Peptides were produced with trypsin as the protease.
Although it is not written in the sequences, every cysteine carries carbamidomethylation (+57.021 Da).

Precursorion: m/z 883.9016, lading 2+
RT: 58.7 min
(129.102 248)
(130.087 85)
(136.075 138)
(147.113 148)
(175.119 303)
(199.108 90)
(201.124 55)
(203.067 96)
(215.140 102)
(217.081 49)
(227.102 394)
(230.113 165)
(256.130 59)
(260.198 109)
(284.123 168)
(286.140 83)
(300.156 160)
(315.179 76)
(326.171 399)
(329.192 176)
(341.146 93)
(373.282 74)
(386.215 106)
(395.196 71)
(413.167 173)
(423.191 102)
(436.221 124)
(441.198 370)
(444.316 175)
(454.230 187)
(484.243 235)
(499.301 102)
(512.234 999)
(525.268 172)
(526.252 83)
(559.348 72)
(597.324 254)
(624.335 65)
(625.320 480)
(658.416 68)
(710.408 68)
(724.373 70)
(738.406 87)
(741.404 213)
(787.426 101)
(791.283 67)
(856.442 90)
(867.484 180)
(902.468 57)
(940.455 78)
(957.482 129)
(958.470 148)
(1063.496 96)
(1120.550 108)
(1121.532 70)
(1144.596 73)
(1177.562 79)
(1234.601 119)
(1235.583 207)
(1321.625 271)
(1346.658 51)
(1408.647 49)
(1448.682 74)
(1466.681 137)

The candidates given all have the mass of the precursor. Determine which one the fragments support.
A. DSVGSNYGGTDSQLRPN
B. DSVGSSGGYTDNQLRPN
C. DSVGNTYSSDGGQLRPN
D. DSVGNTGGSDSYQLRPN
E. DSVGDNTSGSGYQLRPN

Candidate B, DSVGSSGGYTDNQLRPN. Matched b and y ions stand at 6 for A, 12 for B, 7 for C, 5 for D and 5 for E.

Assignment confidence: 0.99
Fragment assignments:
  136.075 immonium Y
  203.067 b2
  230.113 y2
  284.123 b3-H2O
  341.146 b4-H2O
  386.215 y3
  499.301 y4
  724.373 y6-NH3
  741.404 y6
  856.442 y7
  940.455 y8-NH3
  957.482 y8
  1120.550 y9
  1177.562 y10
  1234.601 y11
  1321.625 y12
  1408.647 y13